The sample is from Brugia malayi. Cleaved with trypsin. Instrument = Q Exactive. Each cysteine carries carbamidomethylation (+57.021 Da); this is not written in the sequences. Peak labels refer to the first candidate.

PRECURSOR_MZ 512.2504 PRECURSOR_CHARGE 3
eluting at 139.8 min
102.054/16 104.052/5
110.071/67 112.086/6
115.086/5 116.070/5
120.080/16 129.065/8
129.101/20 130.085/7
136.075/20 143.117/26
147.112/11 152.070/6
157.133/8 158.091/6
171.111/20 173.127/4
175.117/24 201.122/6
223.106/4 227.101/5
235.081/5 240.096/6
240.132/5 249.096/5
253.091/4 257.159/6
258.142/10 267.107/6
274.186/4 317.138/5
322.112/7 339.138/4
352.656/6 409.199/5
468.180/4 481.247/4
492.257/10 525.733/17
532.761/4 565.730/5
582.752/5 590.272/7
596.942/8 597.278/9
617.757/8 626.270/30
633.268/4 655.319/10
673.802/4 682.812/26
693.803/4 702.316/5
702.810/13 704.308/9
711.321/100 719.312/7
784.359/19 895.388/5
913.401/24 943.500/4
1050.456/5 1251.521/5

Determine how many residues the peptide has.
13 residues in total.

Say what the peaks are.
* 175.12 = y1 +R
* 274.19 = y2 +V
* 492.26 = y4 +SM
* 655.32 = y5 +Y
* 784.36 = y6 +E
* 913.40 = y7 +E
* 1050.46 = y8 +H
* 525.73 = y8++
* 582.75 = y9++ +N
* 1251.52 = y10 +S
* 626.27 = y10++
* 682.81 = y11++ +I
* 711.32 = y12++ +G
* 171.11 = b2 +IG
* 158.09 = y1-NH3
* 257.16 = y2-NH3
* 895.39 = y7-H2O
* 617.76 = y10-NH3++
* 673.80 = y11-H2O++
* 702.32 = y12-H2O++
* 702.81 = y12-NH3++
* 143.12 = a2
* 173.13 = internal-IS-CO
* 201.12 = internal-IS
* 240.13 = internal-GIS-H2O
* 249.10 = internal-HE-H2O
* 258.14 = internal-GIS
* 267.11 = internal-HE
* 339.14 = internal-SNH
* 468.18 = internal-SNHE
* 102.05 = immonium E
* 104.05 = immonium M
* 110.07 = immonium H
* 112.09 = immonium R-NH3
* 136.08 = immonium Y

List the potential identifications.
1. IGISNHEEYSMVR, firm, 99%
Looks chimeric with: SEHHAAALEDEAQK, 3+, precursor 512.57. Ions: y1 147.11, y5 590.27, b6 633.27, b7 704.31, y6 719.31